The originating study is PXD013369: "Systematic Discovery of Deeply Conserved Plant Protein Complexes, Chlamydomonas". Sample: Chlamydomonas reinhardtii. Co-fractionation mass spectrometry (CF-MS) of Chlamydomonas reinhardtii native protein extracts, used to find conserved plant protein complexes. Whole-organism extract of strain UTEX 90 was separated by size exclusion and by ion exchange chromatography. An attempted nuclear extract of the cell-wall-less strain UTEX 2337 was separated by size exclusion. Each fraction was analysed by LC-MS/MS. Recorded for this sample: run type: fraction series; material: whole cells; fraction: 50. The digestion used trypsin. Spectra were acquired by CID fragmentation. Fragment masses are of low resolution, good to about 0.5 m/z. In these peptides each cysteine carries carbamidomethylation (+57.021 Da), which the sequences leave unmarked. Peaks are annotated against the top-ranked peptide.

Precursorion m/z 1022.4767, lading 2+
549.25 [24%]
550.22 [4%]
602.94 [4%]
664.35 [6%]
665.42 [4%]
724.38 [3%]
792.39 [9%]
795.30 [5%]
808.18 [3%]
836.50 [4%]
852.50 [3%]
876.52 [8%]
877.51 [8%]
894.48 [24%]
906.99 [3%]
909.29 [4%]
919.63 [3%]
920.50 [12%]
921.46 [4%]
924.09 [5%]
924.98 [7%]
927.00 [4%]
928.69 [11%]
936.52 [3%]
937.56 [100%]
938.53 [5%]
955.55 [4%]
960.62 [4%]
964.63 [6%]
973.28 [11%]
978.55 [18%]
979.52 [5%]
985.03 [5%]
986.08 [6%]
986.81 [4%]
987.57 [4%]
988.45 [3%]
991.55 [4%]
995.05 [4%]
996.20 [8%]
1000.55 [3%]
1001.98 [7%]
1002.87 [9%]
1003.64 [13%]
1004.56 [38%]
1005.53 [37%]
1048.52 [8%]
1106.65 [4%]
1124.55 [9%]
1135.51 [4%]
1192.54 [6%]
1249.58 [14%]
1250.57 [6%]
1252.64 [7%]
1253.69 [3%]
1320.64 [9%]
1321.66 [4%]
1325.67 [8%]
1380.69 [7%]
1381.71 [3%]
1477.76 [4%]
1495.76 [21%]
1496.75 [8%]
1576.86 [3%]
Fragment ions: y4 (549.25), y5 (664.35), y7 (792.39), y9 (920.50), y10 (991.55), y11 (1048.52), y12 (1135.51), y13 (1192.54), y14 (1249.58), y15 (1320.64), y17 (1576.86), y20^2 (937.56), y21^2 (973.28), b7 (724.38), b8 (795.30), b9 (852.50), b13 (1124.55), b15 (1252.64), b17 (1380.69), b18 (1495.76), y20-H2O^2 (928.69), b11-H2O (978.55), b13-H2O (1106.65), b18-H2O (1477.76), y4 iso1 (550.22), y9 iso1 (921.46), y14 iso1 (1250.57), b15 iso1 (1253.69), y15 iso1 (1321.66), b17 iso1 (1381.71), b18 iso1 (1496.75)
Proposed sequence: VAPAEQQAGGSGAGAGADPNYR, secure
PTMs: none
Molecular formula: C84H130N28O32
Calculated monoisotopic mass: 2042.9406 Da
Precursor error: -0.9 ppm
Bond coverage: 13 of 21
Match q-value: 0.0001
Observed mass: 2042.939 Da